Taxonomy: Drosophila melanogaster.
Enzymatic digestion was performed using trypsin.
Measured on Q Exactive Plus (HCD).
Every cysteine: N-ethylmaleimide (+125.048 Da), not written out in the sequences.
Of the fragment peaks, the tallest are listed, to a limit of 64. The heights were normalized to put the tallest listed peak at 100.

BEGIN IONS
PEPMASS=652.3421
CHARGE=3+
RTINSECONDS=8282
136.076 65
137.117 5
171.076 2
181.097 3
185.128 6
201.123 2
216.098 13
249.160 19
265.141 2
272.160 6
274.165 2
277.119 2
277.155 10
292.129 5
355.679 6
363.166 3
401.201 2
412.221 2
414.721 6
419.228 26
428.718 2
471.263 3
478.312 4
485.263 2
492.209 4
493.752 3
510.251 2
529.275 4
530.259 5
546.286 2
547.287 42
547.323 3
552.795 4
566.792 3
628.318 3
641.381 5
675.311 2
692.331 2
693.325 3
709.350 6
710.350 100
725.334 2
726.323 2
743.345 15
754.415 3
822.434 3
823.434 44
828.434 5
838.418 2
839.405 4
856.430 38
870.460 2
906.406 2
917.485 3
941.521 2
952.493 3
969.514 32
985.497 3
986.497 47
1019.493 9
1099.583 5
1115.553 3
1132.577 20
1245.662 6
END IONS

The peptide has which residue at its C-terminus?
Arginine, symbol R.

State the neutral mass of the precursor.
The neutral mass is 1954.004 Da, from (m/z − 1.00728) × 3.

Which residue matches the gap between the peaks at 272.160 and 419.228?
Observed difference: 147.068. Matching residue: phenylalanine (F). Residue mass: 147.068.

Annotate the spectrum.
136.076 is imm(Y), 185.128 is y1, 216.098 is b2, 249.160 is internal IY-CO, 265.141 is y4-H2O 2+, 272.160 is y2, 277.119 is internal FE, 277.155 is internal IY, 292.129 is internal YQ, 355.679 is y5 2+, 363.166 is b3, 412.221 is y6 2+, 419.228 is y3, 428.718 is b7 2+, 478.312 is internal K[+8.0142]DII, 485.263 is b8 2+, 492.209 is b4, 493.752 is y7 2+, 529.275 is y4-H2O, 530.259 is y4-NH3, 547.287 is y4, 566.792 is b9 2+, 628.318 is b5, 693.325 is y5-NH3, 710.350 is y5, 725.334 is b6-H2O, 726.323 is b6-NH3, 743.345 is b6, 823.434 is y6, 828.434 is a7, 838.418 is b7-H2O, 839.405 is b7-NH3, 856.430 is b7, 870.460 is y13 2+, 941.521 is a8, 952.493 is b8-NH3, 969.514 is b8, 986.497 is y7, 1099.583 is y8, 1115.553 is b9-NH3, 1132.577 is b9, 1245.662 is b10

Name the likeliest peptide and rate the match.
{"TNFEK[+8.0142]DIIYLYQFSR[+10.0083]": 0.99}